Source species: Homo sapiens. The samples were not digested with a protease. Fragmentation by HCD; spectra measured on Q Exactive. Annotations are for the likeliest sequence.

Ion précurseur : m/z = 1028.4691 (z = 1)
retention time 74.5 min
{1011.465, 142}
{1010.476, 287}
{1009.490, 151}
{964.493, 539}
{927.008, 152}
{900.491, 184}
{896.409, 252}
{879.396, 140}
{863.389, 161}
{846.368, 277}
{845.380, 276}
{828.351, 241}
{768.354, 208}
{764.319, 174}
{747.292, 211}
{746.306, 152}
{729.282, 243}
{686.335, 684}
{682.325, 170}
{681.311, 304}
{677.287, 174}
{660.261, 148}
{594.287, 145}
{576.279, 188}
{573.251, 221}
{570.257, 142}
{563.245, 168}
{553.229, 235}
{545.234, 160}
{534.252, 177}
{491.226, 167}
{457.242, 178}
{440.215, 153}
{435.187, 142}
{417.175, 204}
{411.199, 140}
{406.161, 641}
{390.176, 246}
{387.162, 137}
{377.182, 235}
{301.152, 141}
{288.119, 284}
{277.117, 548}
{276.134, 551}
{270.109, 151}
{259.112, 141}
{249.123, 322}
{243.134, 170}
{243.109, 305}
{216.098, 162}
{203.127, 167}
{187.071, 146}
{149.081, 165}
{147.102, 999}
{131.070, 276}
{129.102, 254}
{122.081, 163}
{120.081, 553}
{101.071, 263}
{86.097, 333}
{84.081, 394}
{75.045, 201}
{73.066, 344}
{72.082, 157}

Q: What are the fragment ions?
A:
m/z 594.29: y5
m/z 187.07: b2
m/z 288.12: b3
m/z 435.19: b4
m/z 563.25: b5
m/z 677.29: b6
m/z 764.32: b7
m/z 863.39: b8
m/z 576.28: y5-H2O
m/z 417.18: b4-H2O
m/z 545.23: b5-H2O
m/z 660.26: b6-NH3
m/z 746.31: b7-H2O
m/z 747.29: b7-NH3
m/z 845.38: b8-H2O
m/z 846.37: b8-NH3
m/z 301.15: internal NSV
m/z 377.18: internal TFQ
m/z 390.18: internal FQN
m/z 491.23: internal TFQN
m/z 72.08: Imm-V
m/z 101.07: Imm-Q
m/z 120.08: Imm-F

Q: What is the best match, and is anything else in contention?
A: GETFQNSVF 99%

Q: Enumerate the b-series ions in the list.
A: b2, b3, b4, b5, b6, b7 and b8.